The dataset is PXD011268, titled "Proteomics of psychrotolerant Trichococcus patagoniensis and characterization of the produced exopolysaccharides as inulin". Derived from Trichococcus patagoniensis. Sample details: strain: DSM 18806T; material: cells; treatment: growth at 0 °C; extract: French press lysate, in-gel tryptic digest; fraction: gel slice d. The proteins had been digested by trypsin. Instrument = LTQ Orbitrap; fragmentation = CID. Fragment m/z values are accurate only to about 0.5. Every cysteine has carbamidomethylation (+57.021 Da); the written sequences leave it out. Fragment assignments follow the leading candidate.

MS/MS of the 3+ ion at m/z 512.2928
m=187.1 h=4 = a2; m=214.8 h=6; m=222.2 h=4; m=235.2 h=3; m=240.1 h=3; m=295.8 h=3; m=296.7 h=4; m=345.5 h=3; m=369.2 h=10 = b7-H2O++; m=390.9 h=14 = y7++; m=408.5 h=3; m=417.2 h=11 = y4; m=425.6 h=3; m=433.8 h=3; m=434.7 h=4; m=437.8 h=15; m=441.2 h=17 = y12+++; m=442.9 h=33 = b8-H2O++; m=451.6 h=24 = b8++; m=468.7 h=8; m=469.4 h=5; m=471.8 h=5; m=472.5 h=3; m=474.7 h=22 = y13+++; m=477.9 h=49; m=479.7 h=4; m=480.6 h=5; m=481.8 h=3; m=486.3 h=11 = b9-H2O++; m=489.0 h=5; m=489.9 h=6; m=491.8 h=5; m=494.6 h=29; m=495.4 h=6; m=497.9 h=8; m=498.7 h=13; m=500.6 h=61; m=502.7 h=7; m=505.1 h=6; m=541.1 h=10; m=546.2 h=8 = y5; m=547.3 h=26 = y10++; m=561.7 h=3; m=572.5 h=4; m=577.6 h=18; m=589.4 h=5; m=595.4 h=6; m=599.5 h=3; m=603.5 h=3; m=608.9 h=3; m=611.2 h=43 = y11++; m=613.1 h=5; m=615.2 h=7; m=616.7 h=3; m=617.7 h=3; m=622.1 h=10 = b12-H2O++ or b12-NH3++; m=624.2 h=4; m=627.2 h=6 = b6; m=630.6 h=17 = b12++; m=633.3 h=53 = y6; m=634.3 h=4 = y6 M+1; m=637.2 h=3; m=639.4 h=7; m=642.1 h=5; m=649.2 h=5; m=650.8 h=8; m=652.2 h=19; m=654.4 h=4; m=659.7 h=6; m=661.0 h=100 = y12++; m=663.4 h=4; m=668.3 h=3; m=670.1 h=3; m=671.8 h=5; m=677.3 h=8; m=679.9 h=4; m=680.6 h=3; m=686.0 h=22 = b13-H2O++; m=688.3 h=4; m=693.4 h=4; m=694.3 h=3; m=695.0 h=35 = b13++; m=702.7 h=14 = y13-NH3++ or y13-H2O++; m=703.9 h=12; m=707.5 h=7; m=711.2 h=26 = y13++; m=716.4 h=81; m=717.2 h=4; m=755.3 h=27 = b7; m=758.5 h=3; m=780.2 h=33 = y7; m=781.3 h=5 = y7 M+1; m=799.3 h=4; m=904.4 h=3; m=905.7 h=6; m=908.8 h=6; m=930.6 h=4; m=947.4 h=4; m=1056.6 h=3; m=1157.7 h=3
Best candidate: LTVKANKFSEAAQK - near certain
Modifications: none; Chemical formula: C68H115N19O21; Calculated mass: 1533.8515 Da; Precursor mass error: +3.3 ppm; Explained intensity: 49%; Neutral mass: 1533.857 Da